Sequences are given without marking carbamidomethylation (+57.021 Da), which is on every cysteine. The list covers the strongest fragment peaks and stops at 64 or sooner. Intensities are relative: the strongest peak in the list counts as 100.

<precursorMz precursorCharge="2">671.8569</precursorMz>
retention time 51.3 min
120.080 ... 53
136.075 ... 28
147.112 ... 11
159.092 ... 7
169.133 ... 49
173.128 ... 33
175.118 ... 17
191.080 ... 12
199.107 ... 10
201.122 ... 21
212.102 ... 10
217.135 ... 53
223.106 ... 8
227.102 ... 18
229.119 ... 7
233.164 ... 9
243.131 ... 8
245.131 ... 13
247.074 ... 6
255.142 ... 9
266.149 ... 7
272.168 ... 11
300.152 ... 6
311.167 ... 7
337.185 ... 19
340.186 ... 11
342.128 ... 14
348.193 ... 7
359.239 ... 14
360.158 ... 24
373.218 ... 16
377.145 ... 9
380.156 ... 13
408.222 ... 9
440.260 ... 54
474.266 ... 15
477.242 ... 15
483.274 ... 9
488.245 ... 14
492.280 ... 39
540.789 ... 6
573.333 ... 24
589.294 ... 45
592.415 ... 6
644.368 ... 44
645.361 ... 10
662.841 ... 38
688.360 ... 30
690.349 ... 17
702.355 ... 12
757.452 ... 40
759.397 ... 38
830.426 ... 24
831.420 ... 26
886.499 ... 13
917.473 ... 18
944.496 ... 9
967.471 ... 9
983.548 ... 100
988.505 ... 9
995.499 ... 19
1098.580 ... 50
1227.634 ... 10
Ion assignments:
175.118 y1+
217.135 a2+
245.131 b2+
300.152 internal-DAL
340.186 internal-PEL
342.128 internal-DPE
359.239 y3+
360.158 b3+
474.266 y4+
483.274 y9-H2O++
492.280 y9++
540.789 y10-H2O++
573.333 y5+
644.368 y6+
662.841 precursor-H2O++
757.452 y7+
886.499 y8+
983.548 y9+
1098.580 y10+
Interpretation: LMDPELAVDALR
Assignment confidence: 0.99
Theoretical neutral mass: 1341.6962 Da | Error: +2.2 ppm | Intensity explained: 41% | Backbone bonds with an ion: 9 of 11 | Neutral mass: 1341.699 Da | Order not shown by the fragments: L1-M2, A10-L11

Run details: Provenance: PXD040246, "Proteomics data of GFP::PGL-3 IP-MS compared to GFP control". Sampled organism(s): Caenorhabditis elegans. Sample conditions: material: embryos; treatment: heat stress (26 °C); extract: GFP-Trap immunoprecipitation. Digestion: trypsin. Fragmentation: HCD; instrument: Orbitrap Exploris 480.